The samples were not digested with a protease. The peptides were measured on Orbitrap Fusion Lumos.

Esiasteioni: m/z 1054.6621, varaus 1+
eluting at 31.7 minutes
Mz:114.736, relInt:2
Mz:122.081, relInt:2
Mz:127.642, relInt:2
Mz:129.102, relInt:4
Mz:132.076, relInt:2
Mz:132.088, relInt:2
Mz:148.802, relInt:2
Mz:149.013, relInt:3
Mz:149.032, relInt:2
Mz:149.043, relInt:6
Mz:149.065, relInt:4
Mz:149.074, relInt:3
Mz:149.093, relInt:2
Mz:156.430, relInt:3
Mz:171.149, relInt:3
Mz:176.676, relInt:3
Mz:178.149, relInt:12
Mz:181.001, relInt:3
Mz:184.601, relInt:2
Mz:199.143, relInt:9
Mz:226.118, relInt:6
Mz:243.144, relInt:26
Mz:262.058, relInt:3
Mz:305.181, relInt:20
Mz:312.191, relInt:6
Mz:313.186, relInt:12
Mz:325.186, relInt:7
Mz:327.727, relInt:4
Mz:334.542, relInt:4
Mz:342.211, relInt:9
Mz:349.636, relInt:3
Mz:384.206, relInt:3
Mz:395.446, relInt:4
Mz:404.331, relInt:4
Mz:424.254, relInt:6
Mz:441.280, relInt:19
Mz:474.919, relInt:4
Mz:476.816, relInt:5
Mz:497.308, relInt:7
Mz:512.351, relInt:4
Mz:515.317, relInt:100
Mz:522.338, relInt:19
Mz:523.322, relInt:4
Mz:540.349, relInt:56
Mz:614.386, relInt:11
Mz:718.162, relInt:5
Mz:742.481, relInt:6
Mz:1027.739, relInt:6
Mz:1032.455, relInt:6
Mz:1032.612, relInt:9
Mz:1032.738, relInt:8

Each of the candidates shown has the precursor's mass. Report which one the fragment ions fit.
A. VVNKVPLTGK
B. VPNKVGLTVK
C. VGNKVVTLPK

(A)

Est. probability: 99%
Marked peaks:
y1-H2O	129.102
a2	171.149
b2	199.143
internal NK	243.144
y3	305.181
internal PLT	312.191
b3	313.186
internal VNK	342.211
b4	441.280
y5-H2O	497.308
a5	512.351
y5	515.317
b5-H2O	522.338
b5-NH3	523.322
b5	540.349
y6	614.386
y7	742.481